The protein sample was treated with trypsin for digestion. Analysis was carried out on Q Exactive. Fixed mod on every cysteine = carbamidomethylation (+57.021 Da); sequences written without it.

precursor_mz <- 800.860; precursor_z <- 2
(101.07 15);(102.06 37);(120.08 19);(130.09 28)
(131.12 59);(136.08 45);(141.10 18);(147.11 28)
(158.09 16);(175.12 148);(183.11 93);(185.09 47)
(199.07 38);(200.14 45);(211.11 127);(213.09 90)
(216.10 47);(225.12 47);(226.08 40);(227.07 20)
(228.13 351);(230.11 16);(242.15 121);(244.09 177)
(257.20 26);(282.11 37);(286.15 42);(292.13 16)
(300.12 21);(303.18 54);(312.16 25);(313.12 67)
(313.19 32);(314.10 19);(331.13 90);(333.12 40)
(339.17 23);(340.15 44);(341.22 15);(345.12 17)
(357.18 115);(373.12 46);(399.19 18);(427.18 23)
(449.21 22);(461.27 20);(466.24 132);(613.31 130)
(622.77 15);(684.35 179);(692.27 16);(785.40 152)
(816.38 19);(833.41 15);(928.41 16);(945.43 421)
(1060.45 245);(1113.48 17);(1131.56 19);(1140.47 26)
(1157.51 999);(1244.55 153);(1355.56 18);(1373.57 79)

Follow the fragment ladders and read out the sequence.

Since the precursor at m/z 800.860 has charge 2+, its neutral mass is 1599.705 Da.

Starting from water plus a proton (19.018), the y series reads from the C-terminus:
y1 175.12: +156.10 = R
y2 303.18: +128.06 = Q
y3 466.24: +163.06 = Y
y4 613.31: +147.07 = F
y5 684.35: +71.04 = A
y6 785.40: +101.05 = T
y7 945.43: +160.03 = C(+57.02)
y8 1060.45: +115.02 = D
y9 1157.51: +97.06 = P
y10 1244.55: +87.04 = S
y11 1373.57: +129.02 = E
Intact peptide (MH+) less the final y ion: 227.14 = a gap, perhaps A + R, or L/I + N, or Q + V

b series, read from the N-terminus, beginning at a proton (1.007):
b2 228.13: +227.12 = a gap, perhaps A + R, or L/I + N, or Q + V
b3 357.18: +129.05 = E

That gives <gap 227.12>ESPDCTAFYQR; these steps do not settle the rest.

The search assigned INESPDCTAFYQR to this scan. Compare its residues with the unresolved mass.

227.12 = IN (calculated 227.127)
The whole peptide comes to 1599.699 Da, against 1599.705 measured.

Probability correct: 99%
Peak labels:
  175.12 y1 +R
  303.18 y2 +Q
  466.24 y3 +Y
  613.31 y4 +F
  684.35 y5 +A
  785.40 y6 +T
  945.43 y7 +C
  1060.45 y8 +D
  1157.51 y9 +P
  1244.55 y10 +S
  622.77 y10++
  1373.57 y11 +E
  228.13 b2 +IN
  357.18 b3 +E
  158.09 y1-NH3
  286.15 y2-NH3
  449.21 y3-NH3
  1140.47 y9-NH3
  1355.56 y11-H2O
  211.11 b2-NH3
  339.17 b3-H2O
  340.15 b3-NH3
  427.18 b4-NH3
  200.14 a2
  185.09 SP internal
  213.09 PD internal
  216.10 NE-CO internal
  226.08 NE-H2O internal
  244.09 NE internal
  282.11 SPD-H2O internal
  292.13 YQ internal
  300.12 SPD internal
  313.12 NES-H2O internal
  331.13 NES internal
  333.12 CTA internal
  373.12 PDC internal
  692.27 PDCTAF internal
  101.07 imm Q
  102.06 imm E
  120.08 imm F
  136.08 imm Y